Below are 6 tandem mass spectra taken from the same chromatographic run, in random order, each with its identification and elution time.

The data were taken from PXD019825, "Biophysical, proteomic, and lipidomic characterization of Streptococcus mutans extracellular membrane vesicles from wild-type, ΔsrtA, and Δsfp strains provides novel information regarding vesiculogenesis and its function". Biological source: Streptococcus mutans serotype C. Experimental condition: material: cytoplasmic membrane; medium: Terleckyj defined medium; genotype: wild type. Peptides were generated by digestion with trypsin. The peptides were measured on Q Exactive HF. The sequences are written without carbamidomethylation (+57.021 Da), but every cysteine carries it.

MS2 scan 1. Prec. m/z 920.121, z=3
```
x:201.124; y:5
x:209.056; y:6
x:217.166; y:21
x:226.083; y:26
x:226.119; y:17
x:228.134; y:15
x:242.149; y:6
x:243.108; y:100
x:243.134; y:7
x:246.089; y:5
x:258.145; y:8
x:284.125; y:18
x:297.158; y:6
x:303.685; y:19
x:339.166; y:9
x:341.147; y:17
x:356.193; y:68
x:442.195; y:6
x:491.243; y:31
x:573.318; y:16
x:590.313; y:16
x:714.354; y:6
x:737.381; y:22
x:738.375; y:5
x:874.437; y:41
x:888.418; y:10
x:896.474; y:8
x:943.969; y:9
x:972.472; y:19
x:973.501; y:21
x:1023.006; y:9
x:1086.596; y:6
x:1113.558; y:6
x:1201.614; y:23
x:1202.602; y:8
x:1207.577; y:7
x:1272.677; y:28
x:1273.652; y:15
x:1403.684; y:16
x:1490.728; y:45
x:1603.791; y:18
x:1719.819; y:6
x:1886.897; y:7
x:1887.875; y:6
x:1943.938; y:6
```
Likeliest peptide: NQLLNMTGPADLSMADIVHFVSEQK [near certain, 99%]
Matched peaks:
m/z 491.24: y4
m/z 590.31: y5
m/z 737.38: y6
m/z 874.44: y7
m/z 973.50: y8
m/z 1086.60: y9
m/z 1201.61: y10
m/z 1272.68: y11
m/z 1403.68: y12
m/z 1490.73: y13
m/z 1603.79: y14
m/z 1886.90: y17
m/z 943.97: y17 2+
m/z 1943.94: y18
m/z 972.47: y18 2+
m/z 1023.01: y19 2+
m/z 243.11: b2
m/z 356.19: b3
m/z 714.35: b6
m/z 258.15: y2-NH3
m/z 226.08: b2-NH3
m/z 339.17: b3-NH3
m/z 201.12: internal LS
m/z 226.12: internal GPA
m/z 228.13: internal LN
m/z 242.15: internal QL
m/z 246.09: internal NM
Eluted at 128.3 min

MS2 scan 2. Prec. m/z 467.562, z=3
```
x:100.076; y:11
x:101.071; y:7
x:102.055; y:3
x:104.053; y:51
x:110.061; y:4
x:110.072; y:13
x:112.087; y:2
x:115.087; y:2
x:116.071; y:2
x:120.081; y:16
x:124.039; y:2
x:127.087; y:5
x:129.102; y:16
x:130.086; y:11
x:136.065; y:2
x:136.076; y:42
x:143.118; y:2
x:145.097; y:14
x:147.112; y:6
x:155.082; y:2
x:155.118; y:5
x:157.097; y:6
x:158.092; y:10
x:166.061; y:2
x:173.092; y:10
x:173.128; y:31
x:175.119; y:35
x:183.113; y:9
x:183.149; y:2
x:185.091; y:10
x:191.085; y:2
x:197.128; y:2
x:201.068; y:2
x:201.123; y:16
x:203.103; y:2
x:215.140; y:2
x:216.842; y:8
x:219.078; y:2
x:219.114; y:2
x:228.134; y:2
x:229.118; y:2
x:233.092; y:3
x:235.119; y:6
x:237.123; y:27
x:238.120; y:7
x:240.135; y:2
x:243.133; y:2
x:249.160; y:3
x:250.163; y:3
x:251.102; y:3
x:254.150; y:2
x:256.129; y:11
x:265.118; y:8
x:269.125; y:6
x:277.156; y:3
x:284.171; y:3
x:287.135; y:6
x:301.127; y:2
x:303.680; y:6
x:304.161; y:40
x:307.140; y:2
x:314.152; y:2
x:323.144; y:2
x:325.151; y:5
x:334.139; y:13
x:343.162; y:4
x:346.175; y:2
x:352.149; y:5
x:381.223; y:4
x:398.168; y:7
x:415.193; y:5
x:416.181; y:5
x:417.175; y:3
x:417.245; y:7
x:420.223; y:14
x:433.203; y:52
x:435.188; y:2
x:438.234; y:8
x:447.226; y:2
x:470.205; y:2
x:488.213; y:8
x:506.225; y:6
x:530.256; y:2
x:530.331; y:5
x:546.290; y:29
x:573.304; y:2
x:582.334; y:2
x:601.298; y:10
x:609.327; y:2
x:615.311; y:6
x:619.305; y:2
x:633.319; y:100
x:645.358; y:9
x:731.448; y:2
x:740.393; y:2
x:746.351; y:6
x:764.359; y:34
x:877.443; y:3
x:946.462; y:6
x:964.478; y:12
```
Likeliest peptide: ATTYSIMSIEER [near certain, 99%]
Matched peaks:
m/z 175.12: y1
m/z 304.16: y2
m/z 433.20: y3
m/z 546.29: y4
m/z 633.32: y5
m/z 764.36: y6
m/z 877.44: y7
m/z 964.48: y8
m/z 173.09: b2
m/z 158.09: y1-NH3
m/z 287.14: y2-NH3
m/z 415.19: y3-H2O
m/z 416.18: y3-NH3
m/z 615.31: y5-H2O
m/z 746.35: y6-H2O
m/z 946.46: y8-H2O
m/z 155.08: b2-H2O
m/z 256.13: b3-H2O
m/z 506.23: b5-H2O
m/z 619.31: b6-H2O
m/z 145.10: a2
m/z 173.13: internal SI-CO
m/z 183.11: internal SI-H2O
m/z 185.09: internal TT-H2O
m/z 191.09: internal MS-CO
m/z 201.07: internal MS-H2O
m/z 201.12: internal SI
m/z 203.10: internal TT
m/z 215.14: internal IE-CO
m/z 219.08: internal MS
m/z 233.09: internal YS-H2O
m/z 237.12: internal TY-CO
m/z 243.13: internal IE
m/z 251.10: internal YS
m/z 265.12: internal TY
m/z 334.14: internal TYS-H2O
m/z 352.15: internal TYS
m/z 102.06: imm. E
m/z 104.05: imm. M
m/z 112.09: imm. R-NH3
m/z 136.08: imm. Y
Eluted at 62.9 min

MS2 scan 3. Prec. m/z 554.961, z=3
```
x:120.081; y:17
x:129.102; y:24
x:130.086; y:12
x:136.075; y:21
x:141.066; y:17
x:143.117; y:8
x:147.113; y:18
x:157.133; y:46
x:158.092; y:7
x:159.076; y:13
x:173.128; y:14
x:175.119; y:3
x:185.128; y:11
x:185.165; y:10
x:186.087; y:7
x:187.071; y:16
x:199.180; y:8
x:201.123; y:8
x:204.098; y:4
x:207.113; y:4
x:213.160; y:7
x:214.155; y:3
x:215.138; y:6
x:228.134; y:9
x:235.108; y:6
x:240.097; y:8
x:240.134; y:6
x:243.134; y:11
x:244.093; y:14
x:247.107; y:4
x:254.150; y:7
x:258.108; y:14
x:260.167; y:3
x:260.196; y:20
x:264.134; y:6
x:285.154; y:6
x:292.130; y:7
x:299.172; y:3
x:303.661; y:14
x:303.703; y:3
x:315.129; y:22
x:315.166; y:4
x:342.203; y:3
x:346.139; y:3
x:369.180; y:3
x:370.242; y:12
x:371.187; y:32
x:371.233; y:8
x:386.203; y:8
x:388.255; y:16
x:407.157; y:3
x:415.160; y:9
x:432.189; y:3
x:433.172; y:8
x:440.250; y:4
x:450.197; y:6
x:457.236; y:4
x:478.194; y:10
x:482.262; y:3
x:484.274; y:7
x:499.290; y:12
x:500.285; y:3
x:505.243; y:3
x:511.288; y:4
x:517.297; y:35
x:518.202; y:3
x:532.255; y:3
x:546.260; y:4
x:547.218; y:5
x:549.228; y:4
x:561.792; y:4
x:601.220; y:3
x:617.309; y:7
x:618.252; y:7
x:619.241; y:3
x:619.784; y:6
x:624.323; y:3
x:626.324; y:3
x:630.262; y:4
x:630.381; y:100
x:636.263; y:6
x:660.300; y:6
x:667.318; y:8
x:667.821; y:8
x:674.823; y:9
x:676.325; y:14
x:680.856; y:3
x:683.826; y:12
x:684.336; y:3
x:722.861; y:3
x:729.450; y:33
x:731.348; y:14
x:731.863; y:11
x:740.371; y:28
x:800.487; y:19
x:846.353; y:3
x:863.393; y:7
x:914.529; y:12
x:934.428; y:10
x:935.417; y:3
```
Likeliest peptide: ADQYASLNAVLEQLK [near certain, 99%]
Matched peaks:
m/z 147.11: y1
m/z 260.20: y2
m/z 388.26: y3
m/z 517.30: y4
m/z 630.38: y5
m/z 729.45: y6
m/z 800.49: y7
m/z 914.53: y8
m/z 187.07: b2
m/z 315.13: b3
m/z 478.19: b4
m/z 549.23: b5
m/z 636.26: b6
m/z 863.39: b8
m/z 934.43: b9
m/z 129.10: y1-H2O
m/z 130.09: y1-NH3
m/z 370.24: y3-H2O
m/z 371.23: y3-NH3
m/z 499.29: y4-H2O
m/z 618.25: b6-H2O
m/z 619.24: b6-NH3
m/z 846.35: b8-NH3
m/z 159.08: a2
m/z 450.20: a4
m/z 158.09: internal NA-CO
m/z 173.13: internal SL-CO
m/z 185.17: internal VL-CO
m/z 186.09: internal NA
m/z 201.12: internal SL
m/z 207.11: internal YA-CO
m/z 213.16: internal VL
m/z 215.14: internal LE-CO
m/z 228.13: internal LN
m/z 235.11: internal YA
m/z 240.10: internal EQ-H2O
m/z 243.13: internal LE
m/z 244.09: internal DQ
m/z 258.11: internal EQ
m/z 264.13: internal QY-CO
m/z 285.15: internal NAV
m/z 292.13: internal QY
m/z 299.17: internal LNA
m/z 315.17: internal SLN
m/z 342.20: internal VLE
m/z 386.20: internal ASLN
m/z 407.16: internal DQY
m/z 484.27: internal LEQL
m/z 136.08: imm. Y
Eluted at 103.9 min

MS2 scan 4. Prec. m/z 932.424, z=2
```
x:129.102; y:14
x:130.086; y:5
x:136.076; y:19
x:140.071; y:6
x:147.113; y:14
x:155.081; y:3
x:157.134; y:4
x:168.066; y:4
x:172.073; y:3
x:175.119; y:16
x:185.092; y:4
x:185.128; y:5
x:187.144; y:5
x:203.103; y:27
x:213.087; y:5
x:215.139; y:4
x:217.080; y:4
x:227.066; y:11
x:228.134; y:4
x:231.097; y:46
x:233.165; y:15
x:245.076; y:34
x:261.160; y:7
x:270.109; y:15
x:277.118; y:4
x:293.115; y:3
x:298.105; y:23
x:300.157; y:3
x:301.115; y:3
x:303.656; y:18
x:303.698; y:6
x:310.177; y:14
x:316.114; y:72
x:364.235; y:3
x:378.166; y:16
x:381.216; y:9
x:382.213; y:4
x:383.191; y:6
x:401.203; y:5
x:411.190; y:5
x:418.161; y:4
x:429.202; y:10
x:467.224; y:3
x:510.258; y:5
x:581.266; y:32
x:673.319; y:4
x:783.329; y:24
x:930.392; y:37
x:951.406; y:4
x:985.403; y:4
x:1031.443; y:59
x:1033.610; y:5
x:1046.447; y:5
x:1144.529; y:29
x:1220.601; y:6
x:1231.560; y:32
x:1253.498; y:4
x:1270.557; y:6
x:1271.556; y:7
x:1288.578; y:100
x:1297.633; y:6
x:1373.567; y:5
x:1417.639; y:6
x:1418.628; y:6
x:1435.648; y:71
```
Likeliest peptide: EDALFGSLTFSDNYER [near certain, 99%]
Matched peaks:
m/z 175.12: y1
m/z 467.22: y3
m/z 581.27: y4
m/z 783.33: y6
m/z 930.39: y7
m/z 1031.44: y8
m/z 1144.53: y9
m/z 1231.56: y10
m/z 1288.58: y11
m/z 1435.65: y12
m/z 245.08: b2
m/z 316.11: b3
m/z 429.20: b4
m/z 1270.56: y11-H2O
m/z 1271.56: y11-NH3
m/z 1417.64: y12-H2O
m/z 1418.63: y12-NH3
m/z 227.07: b2-H2O
m/z 298.11: b3-H2O
m/z 411.19: b4-H2O
m/z 217.08: a2
m/z 401.20: a4
m/z 157.13: internal AL-CO
m/z 185.13: internal AL
m/z 187.14: internal LT-CO
m/z 215.14: internal LT
m/z 233.17: internal LF-CO
m/z 261.16: internal LF
m/z 293.12: internal YE
m/z 300.16: internal DAL
m/z 136.08: imm. Y
Eluted at 100.6 min

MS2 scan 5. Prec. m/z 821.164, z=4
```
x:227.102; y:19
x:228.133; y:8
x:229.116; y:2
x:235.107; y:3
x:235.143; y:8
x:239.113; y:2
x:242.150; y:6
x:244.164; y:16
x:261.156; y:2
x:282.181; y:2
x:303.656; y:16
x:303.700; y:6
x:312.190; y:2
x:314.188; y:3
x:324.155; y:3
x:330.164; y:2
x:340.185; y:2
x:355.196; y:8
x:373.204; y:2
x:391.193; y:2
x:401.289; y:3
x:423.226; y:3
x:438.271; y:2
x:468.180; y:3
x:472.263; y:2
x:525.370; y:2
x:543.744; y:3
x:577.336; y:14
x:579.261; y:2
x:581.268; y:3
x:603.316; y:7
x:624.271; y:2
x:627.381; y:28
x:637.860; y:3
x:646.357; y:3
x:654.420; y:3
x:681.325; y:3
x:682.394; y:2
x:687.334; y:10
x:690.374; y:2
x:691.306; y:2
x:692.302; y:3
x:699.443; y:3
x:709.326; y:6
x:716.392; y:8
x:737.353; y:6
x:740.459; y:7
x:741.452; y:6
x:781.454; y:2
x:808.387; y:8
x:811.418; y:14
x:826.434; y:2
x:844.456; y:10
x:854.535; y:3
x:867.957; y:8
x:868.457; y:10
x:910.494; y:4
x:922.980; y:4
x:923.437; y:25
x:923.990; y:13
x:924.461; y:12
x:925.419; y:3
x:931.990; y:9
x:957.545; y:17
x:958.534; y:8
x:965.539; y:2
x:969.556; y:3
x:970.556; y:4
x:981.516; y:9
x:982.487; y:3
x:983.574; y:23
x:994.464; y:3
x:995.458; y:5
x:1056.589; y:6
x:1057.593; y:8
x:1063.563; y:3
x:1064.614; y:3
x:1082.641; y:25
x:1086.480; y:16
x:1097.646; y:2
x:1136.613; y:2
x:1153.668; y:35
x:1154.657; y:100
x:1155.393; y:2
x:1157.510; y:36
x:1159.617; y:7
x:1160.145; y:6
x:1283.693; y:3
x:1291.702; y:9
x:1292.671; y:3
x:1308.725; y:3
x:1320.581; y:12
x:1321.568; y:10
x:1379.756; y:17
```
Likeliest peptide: GSNLHDLADYAYVQINDTHPSMVIPELIR [near certain, 99%]
Matched peaks:
m/z 401.29: y3
m/z 627.38: y5
m/z 314.19: y5 2+
m/z 740.46: y6
m/z 970.56: y8
m/z 1057.59: y9
m/z 1154.66: y10
m/z 1291.70: y11
m/z 646.36: y11 2+
m/z 811.42: y14 2+
m/z 867.96: y15 2+
m/z 931.99: y16 2+
m/z 981.52: y17 2+
m/z 624.27: b6
m/z 737.35: b7
m/z 808.39: b8
m/z 1086.48: b10
m/z 543.74: b10 2+
m/z 1157.51: b11
m/z 579.26: b11 2+
m/z 1320.58: b12
m/z 637.86: y11-NH3 2+
m/z 922.98: y16-H2O 2+
m/z 227.10: internal PE
m/z 228.13: internal NL
m/z 229.12: internal DL
m/z 235.11: internal YA
m/z 239.11: internal TH
m/z 242.15: internal QI
m/z 340.19: internal IPE
m/z 391.19: internal YVQ
m/z 468.18: internal NDTH
m/z 868.46: y15 2+ isotope
Apparently also in the isolation window: AKVILESIEVPEPVIQLMVEPK [z=3] - y2 244.16, y3 373.20, b5 525.37, y5 603.32, y6 716.39, y7 844.46, b9 983.57, b10 1082.64, b12 1308.73, y12 1379.76
Eluted at 115.6 min

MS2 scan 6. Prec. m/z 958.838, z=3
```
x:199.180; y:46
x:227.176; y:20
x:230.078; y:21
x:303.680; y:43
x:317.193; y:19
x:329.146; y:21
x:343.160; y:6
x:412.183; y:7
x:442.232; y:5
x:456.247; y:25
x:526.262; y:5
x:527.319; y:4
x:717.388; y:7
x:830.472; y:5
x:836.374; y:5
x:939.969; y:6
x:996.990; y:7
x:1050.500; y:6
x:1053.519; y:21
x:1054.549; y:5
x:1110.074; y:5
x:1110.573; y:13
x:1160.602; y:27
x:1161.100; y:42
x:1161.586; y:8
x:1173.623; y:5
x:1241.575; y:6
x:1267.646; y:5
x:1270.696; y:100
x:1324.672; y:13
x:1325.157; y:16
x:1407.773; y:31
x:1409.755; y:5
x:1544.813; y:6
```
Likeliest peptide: LINDVTIIDDFAHHPTEIIATLDAAR [near certain, 99%]
Matched peaks:
m/z 317.19: y3
m/z 717.39: y7
m/z 830.47: y8
m/z 1270.70: y12
m/z 1407.77: y13
m/z 1544.81: y14
m/z 996.99: y18 2+
m/z 1053.52: y19 2+
m/z 1110.07: y20 2+
m/z 1160.60: y21 2+
m/z 1267.65: y23 2+
m/z 1324.67: y24 2+
m/z 227.18: b2
m/z 456.25: b4
m/z 199.18: a2
m/z 230.08: internal ND
m/z 329.15: internal NDV
m/z 343.16: internal IND
m/z 442.23: internal INDV
m/z 1161.10: y21 2+ isotope
Eluted at 122.2 min